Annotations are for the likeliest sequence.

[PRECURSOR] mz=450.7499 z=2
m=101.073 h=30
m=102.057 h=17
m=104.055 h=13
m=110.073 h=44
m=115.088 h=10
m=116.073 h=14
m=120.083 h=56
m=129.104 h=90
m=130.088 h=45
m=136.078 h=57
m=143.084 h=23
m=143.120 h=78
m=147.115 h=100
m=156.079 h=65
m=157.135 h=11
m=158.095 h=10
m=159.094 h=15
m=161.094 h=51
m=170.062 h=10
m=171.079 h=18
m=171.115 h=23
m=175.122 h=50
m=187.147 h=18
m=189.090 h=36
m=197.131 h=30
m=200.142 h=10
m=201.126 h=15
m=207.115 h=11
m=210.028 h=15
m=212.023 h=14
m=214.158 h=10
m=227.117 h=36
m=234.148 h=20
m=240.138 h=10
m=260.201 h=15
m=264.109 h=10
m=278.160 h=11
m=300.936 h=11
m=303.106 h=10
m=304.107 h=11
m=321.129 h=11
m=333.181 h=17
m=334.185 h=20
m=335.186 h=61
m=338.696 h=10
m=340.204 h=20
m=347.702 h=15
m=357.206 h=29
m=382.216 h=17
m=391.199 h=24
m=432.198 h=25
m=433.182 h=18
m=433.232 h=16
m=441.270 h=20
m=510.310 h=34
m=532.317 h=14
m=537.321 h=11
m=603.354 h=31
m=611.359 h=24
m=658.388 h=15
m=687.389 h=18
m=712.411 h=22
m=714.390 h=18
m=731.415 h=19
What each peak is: 156.079 y1, 227.117 y2, 340.204 y3, 510.310 y5, 611.359 y6, 712.411 y7, 189.090 b2, 347.702 y7-H2O²⁺, 171.079 b2-H2O, 161.094 a2, 110.073 Imm-H
Candidate: TSTTGLLAH
Match confidence: 0.99
Modified residues: none
Chemical formula: C38H65N11O14
Calculated monoisotopic mass: 899.4712 Da
Precursor mass error: +15.5 ppm
Intensity explained: 22%
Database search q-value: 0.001
Measured neutral mass: 899.485 Da
Cleavage: one end was not made by the enzyme
Stretches of unproven order: T1-S2, G5-L6

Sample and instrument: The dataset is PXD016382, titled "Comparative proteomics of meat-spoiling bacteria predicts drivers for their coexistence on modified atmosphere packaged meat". Experimental condition: material: bacterial cells; medium: meat simulation medium; time: exponential growth phase. The digesting enzyme was trypsin. Note that the data were acquired on Q Exactive HF-X with HCD fragmentation.